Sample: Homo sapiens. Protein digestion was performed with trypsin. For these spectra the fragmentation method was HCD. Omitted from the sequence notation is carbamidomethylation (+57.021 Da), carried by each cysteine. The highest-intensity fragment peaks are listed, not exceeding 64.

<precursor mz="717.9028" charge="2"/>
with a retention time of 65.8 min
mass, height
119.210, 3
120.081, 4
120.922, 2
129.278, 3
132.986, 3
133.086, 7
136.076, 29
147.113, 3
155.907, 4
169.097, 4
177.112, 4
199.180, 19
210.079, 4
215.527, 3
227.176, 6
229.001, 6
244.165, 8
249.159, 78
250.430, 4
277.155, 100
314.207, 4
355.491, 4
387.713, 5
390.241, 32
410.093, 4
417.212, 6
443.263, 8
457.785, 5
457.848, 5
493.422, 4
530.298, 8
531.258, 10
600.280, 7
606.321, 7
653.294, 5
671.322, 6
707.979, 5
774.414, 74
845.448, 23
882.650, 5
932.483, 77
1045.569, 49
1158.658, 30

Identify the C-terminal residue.
Residue: lysine (K).

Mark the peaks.
  147.113 y1
  244.165 y2
  443.263 y5
  606.321 y6
  774.414 y8
  387.713 y8^2
  845.448 y9
  932.483 y10
  1045.569 y11
  1158.658 y12
  277.155 b2
  390.241 b3
  249.159 a2
  169.097 int AP
  199.180 int LL-CO
  227.176 int LL
  314.207 int LLS
  531.258 int PAYAGA
  136.076 Imm-Y

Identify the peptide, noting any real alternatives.
1. YLLLSAPAYAGAPK: 0.99

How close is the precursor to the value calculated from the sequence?
A theoretical m/z of 717.9032 puts the error at -0.6 ppm.

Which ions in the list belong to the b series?
b2 and b3.

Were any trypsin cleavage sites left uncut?
It has none.

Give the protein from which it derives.
Forkhead box protein D4-like 1 (FOXD4L1, Q9NU39), residues 269 to 282 (other genes whose proteins hold it: 1).